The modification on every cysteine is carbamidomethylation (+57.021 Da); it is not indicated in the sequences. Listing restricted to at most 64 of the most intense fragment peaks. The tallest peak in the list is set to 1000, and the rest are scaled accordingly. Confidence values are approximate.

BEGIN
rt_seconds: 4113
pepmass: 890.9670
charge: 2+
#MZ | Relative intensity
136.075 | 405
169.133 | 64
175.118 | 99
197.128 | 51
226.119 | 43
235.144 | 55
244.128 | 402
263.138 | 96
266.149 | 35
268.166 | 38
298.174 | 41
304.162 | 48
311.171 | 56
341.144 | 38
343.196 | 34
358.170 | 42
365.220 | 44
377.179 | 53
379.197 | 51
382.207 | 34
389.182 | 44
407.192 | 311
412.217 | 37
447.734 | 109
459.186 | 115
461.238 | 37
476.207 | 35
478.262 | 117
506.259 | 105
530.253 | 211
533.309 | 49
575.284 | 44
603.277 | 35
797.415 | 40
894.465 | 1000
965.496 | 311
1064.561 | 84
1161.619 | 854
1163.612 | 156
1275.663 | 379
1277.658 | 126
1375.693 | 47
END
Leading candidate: SGVYVNPVAPPAVPEER - 0.99
Mods: none; Molecular formula: C80H125N21O25; Intensity explained: 87%; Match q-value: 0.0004; Stretches of unproven order: S1-V3, P11-V13, P14-E15
Matched peaks:
| m/z | ion |
|---|---|
| 136.075 | Imm-Y |
| 169.133 | int. PV-CO |
| 175.118 | y1 |
| 197.128 | int. PV |
| 226.119 | b3-H2O |
| 235.144 | int. VY-CO |
| 244.128 | b3 |
| 263.138 | int. VY |
| 266.149 | int. APP |
| 268.166 | int. PVA |
| 304.162 | y2 |
| 311.171 | int. VNP |
| 377.179 | int. YVN |
| 379.197 | a4 |
| 382.207 | int. NPVA |
| 389.182 | b4-H2O |
| 407.192 | b4 |
| 447.734 | y8++ |
| 478.262 | a5 |
| 506.259 | b5 |
| 530.253 | y4 |
| 533.309 | int. PVAPPA |
| 603.277 | b6-NH3 |
| 797.415 | y7 |
| 894.465 | y8 |
| 965.496 | y9 |
| 1064.561 | y10 |
| 1161.619 | y11 |
| 1275.663 | y12 |

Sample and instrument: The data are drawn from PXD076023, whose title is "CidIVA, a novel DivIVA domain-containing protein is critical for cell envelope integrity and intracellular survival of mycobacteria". Sample details: organism: Mycobacterium smegmatis; material: cell lysate immunoprecipitate; treatment: anti-FLAG pull-down; time: 12 h growth. Digestion: trypsin. Which instrument and fragmentation? orbitrap and HCD.